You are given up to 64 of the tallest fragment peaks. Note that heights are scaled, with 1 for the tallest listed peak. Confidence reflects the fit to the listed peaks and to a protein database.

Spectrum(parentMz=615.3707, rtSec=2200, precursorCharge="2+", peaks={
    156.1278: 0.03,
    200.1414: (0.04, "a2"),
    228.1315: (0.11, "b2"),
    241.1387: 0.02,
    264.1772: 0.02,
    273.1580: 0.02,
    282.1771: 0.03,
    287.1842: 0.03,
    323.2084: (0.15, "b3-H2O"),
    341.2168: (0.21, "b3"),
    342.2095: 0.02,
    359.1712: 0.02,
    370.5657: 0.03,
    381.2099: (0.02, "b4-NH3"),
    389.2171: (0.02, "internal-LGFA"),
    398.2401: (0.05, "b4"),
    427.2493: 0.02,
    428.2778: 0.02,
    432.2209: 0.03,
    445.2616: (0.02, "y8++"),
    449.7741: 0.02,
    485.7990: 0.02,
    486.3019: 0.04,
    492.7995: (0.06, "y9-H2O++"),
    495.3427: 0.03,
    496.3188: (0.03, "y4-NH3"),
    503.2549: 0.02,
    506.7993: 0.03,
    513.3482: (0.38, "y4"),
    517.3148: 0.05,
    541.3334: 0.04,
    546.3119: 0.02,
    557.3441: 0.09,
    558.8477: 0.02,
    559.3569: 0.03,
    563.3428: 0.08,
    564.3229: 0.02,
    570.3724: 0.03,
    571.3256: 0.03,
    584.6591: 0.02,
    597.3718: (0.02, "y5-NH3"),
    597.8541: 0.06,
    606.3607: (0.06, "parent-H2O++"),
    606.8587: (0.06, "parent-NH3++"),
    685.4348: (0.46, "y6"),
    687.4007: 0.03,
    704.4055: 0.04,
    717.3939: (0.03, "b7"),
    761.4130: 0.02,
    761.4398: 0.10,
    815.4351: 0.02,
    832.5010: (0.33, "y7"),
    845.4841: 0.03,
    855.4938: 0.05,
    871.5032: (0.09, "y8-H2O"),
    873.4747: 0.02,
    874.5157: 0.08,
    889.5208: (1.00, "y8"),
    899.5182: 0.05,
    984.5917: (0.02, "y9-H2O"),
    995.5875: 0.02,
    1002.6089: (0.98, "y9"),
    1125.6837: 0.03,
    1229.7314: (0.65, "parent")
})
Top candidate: NLLGFATPLRK
Reliability: high
Alternatives: none
Modified residues: none
Precursor error: -1.9 ppm
From protein: FAD-linked oxidoreductase (CCNA_01277, A0A0H3C651)
Organism: Caulobacter vibrioides
Residues whose order the peaks leave open: N1-L2, A6-T7, P8-K11

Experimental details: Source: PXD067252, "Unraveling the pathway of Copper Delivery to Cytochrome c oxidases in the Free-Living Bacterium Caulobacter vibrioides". Taxon: Caulobacter vibrioides NA1000. Sample conditions: strain: NA1000; material: whole cells. The digesting enzyme was trypsin. The mass spectrometer was timsTOF Pro.